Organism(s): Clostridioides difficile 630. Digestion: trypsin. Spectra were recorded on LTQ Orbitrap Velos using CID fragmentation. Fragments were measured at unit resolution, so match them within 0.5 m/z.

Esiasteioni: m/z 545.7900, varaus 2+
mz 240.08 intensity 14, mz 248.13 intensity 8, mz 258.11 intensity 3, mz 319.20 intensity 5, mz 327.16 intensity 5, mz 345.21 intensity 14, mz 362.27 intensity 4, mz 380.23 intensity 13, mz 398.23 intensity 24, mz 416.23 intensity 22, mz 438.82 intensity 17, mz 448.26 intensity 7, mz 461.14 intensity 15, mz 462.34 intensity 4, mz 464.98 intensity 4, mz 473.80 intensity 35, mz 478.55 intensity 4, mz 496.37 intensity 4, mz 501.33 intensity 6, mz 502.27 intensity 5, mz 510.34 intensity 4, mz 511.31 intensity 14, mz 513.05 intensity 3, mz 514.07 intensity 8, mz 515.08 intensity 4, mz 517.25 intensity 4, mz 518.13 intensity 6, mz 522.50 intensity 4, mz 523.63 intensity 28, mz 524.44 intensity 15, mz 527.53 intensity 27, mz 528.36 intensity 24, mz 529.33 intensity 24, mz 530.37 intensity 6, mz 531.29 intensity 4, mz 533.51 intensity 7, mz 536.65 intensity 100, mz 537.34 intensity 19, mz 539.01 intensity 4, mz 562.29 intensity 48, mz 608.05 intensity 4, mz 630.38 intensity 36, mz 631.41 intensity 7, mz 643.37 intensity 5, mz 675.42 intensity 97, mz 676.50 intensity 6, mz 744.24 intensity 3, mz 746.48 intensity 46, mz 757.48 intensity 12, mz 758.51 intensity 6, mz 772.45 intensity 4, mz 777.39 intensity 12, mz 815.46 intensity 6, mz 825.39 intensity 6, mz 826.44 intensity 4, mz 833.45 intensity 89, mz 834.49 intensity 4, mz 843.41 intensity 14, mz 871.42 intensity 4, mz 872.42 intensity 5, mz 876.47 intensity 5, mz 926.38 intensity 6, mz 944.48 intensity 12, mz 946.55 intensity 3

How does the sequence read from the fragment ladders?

With a charge of 2+, the precursor at m/z 545.7900 amounts to 1089.565 Da as a neutral molecule.

In the y series, reading runs from the C-terminus and begins at water plus a proton (19.018):
y2 248.13: +229.11 = possibly D + N, or K/Q + T (order not shown)
y3 319.20: +71.07 = A
y4 448.26: +129.06 = E
y5 562.29: +114.03 = N
y6 675.42: +113.13 = L/I
y7 746.48: +71.06 = A
y8 833.45: +86.97 = S
y9 946.55: +113.10 = L/I
Final y -> MH+: 144.02 = possibly G + S (order not shown)

Take a proton (1.007) as the start and read the b series from the N-terminus:
b(n) 258.11: +257.10 = possibly A + W, or E + K/Q, or R + T (order not shown)
b(n) 345.21: +87.10 = S
b(n) 416.23: +71.02 = A
b(n) 529.33: +113.10 = L/I
b(n) 643.37: +114.04 = N
b(n) 772.45: +129.08 = E
b(n) 843.41: +70.96 = A
b(n) 944.48: +101.07 = T
From the final b ion to the full peptide (MH+, water subtracted): 128.08 = K/Q

So far the sequence reads <144.02>LSALNEAT(K/Q), with masses in place of the unread parts. Any L could be I.

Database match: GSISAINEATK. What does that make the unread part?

The gap of 144.02 is GS, calculated 144.053.
The peptide's calculated mass is 1089.567 Da.

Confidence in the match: 0.99
Labelled peaks: 240.08 = b3-H2O, 248.13 = y2, 258.11 = b3, 319.20 = y3, 327.16 = b4-H2O, 345.21 = b4, 398.23 = b5-H2O, 416.23 = b5, 448.26 = y4, 473.80 = y9^2+, 501.33 = a6, 511.31 = b6-H2O, 517.25 = y10^2+, 529.33 = b6, 530.37 = b6 isotope, 536.65 = parent-H2O^2+, 562.29 = y5, 643.37 = b7, 675.42 = y6, 676.50 = y6 isotope, 746.48 = y7, 772.45 = b8, 825.39 = b9-H2O, 833.45 = y8, 834.49 = y8 isotope, 843.41 = b9, 926.38 = b10-H2O, 944.48 = b10, 946.55 = y9